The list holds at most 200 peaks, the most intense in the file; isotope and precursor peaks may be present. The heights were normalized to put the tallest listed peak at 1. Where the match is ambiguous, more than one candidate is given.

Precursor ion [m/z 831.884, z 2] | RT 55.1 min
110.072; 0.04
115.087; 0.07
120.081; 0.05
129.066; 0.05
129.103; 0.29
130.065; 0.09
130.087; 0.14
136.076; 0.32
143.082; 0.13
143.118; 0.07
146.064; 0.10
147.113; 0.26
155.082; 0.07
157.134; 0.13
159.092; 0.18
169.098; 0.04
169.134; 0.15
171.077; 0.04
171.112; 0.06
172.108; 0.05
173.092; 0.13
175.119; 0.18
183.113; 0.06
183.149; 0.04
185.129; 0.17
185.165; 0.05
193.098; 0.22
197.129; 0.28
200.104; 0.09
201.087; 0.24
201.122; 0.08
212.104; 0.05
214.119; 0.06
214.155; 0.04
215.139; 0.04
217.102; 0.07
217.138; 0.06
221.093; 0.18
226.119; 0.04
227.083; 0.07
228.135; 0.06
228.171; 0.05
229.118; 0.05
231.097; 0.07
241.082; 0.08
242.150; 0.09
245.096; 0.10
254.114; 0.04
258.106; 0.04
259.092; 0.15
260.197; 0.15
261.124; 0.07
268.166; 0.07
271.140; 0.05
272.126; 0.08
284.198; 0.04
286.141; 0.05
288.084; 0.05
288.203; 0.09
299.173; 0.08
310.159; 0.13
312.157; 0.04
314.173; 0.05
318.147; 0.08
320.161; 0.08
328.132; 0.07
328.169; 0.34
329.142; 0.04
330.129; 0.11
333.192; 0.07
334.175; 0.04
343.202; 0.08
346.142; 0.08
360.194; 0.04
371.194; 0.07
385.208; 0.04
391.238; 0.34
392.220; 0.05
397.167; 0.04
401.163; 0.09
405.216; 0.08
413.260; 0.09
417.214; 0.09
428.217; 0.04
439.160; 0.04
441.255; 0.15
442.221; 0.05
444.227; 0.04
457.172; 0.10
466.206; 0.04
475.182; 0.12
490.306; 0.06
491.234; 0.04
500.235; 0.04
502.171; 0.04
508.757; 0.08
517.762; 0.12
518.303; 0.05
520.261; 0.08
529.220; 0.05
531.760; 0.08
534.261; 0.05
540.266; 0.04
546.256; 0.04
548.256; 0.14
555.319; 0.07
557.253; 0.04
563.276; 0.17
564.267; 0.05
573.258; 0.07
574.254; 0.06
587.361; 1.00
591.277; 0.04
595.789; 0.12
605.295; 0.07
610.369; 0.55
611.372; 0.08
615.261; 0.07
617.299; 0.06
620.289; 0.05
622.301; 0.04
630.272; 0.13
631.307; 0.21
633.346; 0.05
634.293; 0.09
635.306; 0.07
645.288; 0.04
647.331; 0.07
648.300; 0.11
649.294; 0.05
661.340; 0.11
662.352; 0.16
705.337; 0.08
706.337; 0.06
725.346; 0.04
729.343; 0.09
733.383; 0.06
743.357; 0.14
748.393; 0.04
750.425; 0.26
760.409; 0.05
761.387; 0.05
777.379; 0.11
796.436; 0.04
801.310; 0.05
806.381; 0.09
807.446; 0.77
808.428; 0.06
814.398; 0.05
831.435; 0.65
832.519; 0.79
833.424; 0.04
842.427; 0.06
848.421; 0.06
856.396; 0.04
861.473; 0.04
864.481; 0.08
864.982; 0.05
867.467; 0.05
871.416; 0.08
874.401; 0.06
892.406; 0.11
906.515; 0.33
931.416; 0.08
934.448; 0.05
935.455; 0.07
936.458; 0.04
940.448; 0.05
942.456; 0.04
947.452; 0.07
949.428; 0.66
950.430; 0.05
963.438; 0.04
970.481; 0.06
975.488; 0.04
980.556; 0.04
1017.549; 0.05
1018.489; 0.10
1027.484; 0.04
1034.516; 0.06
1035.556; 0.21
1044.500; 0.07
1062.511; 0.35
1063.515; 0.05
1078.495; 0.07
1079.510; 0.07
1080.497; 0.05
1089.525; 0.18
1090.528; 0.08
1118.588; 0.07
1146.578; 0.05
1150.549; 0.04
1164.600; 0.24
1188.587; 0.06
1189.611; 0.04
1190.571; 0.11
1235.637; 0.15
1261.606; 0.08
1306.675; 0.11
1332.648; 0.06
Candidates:
1) (+26.02)-M(+15.99)ATEVAADALGEEWK	0.40
Neutral mass: 1661.753 Da
Peak assignments:
129.103  y1-H2O
147.113  y1
159.092  Imm-W
1089.525  y10
130.087  y1-NH3
475.182  b4
648.300  y5
1018.489  y9
457.172  b4-H2O
245.096  b2
146.064  a1
318.147  a3
346.142  b3
1090.528  y10 isotope
227.083  b2-H2O
947.452  y8
328.132  b3-H2O
333.192  y2
217.102  a2
1188.587  y11
574.254  b5
617.299  a6
761.387  y6
546.256  a5
645.288  b6
444.227  y3-H2O
591.277  y4

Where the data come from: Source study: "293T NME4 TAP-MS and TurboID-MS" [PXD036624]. The sample is from Homo sapiens. Recorded for this sample: strain: HEK293T; material: cells; treatment: bait: NME4. The digest was prepared with trypsin. The instrument in this experiment was Q Exactive HF; ions were fragmented by HCD.